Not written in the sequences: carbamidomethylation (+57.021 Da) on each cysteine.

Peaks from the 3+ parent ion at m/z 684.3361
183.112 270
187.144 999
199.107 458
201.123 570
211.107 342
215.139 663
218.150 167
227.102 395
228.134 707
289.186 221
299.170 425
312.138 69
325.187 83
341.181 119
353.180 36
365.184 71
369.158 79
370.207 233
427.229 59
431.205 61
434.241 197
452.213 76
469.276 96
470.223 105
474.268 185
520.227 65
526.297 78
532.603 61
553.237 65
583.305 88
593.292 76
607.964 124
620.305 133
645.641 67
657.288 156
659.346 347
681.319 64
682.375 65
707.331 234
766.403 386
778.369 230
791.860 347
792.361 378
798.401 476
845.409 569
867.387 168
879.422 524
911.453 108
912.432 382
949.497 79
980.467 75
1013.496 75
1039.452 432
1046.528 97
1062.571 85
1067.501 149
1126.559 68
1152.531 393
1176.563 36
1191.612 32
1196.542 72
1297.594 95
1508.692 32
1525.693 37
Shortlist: {"VQAAVGPMTESLGEGQGQAAK and a sodium ion in place of a proton (+21.982 Da), position not fixed by the fragments": "probable"}
Protein: Apolipoprotein A-II (apoa2, A0A1S3N7Q2)
Taxon: Salmo salar
Observed mass: 2049.986 Da
Ion assignments: 201.123: y(2)-NH3, 211.107: b(2)-NH3, 218.150: y(2), 228.134: b(2), 289.186: y(3), 299.170: b(3), 325.187: int. AVGP, 353.180: b(4)-NH3, 370.207: b(4), 469.276: b(5), 474.268: y(5), 526.297: b(6), 659.346: y(7), 791.860: y(16)++, 792.361: y(8)-H2O, 867.387: y(9), 912.432: y(19)++, 980.467: y(10), 1067.501: y(11), 1196.542: y(12), 1297.594: y(13), 1525.693: y(15)

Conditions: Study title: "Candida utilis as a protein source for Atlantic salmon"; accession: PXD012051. In terms of species, the sample is from Salmo salar. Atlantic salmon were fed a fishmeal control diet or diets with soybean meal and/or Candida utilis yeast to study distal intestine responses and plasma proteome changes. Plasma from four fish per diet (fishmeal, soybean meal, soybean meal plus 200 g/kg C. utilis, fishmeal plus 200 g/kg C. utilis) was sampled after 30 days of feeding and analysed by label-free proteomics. The sample: material: blood plasma. Digestion enzyme: trypsin. Recorded on Q Exactive.